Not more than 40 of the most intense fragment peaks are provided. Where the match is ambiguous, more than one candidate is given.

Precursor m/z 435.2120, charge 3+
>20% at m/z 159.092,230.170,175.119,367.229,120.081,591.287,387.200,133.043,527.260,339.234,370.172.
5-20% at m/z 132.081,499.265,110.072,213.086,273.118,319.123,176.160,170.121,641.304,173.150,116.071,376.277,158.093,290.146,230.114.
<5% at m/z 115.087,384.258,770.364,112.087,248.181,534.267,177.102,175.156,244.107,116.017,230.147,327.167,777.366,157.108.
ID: [TMT6plex]-HC[Carbamidomethyl]WGFPDR - 99%
Mods: a TMT 6/10/11-plex tag on the N-terminus and carbamidomethylation on C2
Calculated mass: 1302.6131 Da
Backbone bonds with an ion: 7 of 7
Species: Homo sapiens
Measured neutral mass: 1302.614 Da
Identified fragments: 110.072: H immonium | 112.087: R-NH3 immonium | 120.081: F immonium | 133.043: C(cam) immonium | 157.108: y1-H2O | 158.093: y1-NH3 | 159.092: W immonium | 175.119: y1 | 213.086: int. PD | 230.170: whole tag | 244.107: int. WG | 273.118: y2-NH3 | 290.146: y2 | 339.234: a1 | 367.229: b1 | 370.172: y3-NH3 | 387.200: y3 | 499.265: a2 | 527.260: b2 | 534.267: y4 | 591.287: y5 | 770.364: b4 | 777.366: y6

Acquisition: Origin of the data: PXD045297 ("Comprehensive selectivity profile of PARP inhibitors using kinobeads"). Source organism: Homo sapiens. Conditions of this sample: material: lysate mix of HEK293, K-562, HepG2 cells and placenta; method: kinobeads pull-down, TMT labelled. Enzymatic digestion was performed using trypsin.